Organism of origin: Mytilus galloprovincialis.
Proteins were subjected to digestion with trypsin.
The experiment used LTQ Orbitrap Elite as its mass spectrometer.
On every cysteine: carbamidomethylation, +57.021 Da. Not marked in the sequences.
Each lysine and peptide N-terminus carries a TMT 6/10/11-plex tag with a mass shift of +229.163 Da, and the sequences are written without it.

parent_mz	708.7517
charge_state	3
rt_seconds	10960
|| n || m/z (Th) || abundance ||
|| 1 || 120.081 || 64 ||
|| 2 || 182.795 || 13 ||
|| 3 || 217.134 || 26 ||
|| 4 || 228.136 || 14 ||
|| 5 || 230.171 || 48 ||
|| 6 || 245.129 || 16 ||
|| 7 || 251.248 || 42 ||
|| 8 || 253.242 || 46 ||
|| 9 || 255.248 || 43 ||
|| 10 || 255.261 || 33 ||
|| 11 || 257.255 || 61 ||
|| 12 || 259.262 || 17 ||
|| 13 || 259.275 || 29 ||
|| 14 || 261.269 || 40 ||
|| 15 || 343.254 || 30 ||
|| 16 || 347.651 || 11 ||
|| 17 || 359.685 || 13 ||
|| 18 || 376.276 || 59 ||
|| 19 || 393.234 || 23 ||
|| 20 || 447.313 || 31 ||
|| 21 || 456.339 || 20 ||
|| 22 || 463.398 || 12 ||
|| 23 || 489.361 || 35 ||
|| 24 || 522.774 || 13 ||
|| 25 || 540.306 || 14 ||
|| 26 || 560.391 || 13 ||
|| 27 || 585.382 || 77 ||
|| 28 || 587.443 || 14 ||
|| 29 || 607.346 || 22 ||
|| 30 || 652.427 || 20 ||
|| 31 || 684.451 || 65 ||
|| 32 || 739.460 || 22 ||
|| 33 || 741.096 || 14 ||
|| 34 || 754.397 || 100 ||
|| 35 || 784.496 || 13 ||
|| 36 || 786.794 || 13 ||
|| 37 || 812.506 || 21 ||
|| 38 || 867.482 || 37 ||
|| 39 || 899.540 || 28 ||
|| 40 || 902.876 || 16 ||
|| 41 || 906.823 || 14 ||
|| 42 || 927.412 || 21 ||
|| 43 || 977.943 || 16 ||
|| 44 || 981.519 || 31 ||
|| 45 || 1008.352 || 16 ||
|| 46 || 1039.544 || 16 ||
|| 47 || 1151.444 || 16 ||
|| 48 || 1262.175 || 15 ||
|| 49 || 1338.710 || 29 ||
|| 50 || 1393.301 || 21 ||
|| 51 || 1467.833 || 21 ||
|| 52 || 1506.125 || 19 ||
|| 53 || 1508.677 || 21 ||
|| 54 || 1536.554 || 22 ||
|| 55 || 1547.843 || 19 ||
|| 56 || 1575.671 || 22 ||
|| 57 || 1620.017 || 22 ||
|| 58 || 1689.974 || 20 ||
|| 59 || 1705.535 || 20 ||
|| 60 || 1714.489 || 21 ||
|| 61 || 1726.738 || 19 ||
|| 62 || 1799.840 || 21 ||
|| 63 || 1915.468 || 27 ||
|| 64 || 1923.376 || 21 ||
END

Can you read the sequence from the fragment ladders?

Since the precursor at m/z 708.7517 has charge 3+, its neutral mass is 2123.233 Da.

y series read C-terminus first; origin at water plus a proton (19.018):
y1 376.276: +357.258 = K(+229.16)
y2 489.361: +113.085 = L/I
y3 652.427: +163.066 = Y
y4 739.460: +87.033 = S
From the last y ion to the intact peptide (MH+): 1384.78 = residues not identified by this step

b ladder (N-terminus first), start = proton (1.007):
b1 343.254: +342.247 = L/I with the terminal +229.16
b2 456.339: +113.085 = L/I
b3 585.382: +129.043 = E
b4 684.451: +99.069 = V
b5 812.506: +128.055 = Q
b6 899.540: +87.034 = S

Across the two ladders, b 899.540 to the complement of y 739.460: 486.25 = residues not identified by this step

Combined: LLEVQS{486.25}SYLK. These steps give only the mass of each gap. Leu and Ile weigh the same, so both are written L.

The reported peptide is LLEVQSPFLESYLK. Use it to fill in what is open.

486.25: PFLE, 486.248 by calculation
Total: 2123.228 Da calculated, 2123.233 Da from the precursor.

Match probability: 99%
Explained peaks: 585.382 (b(3)), 684.451 (b(4)), 120.081 (immonium F), 376.276 (y(1)), 230.171 (intact tag), 489.361 (y(2)), 343.254 (b(1)), 899.540 (b(6)), 739.460 (y(4)), 812.506 (b(5)), 652.427 (y(3)), 456.339 (b(2))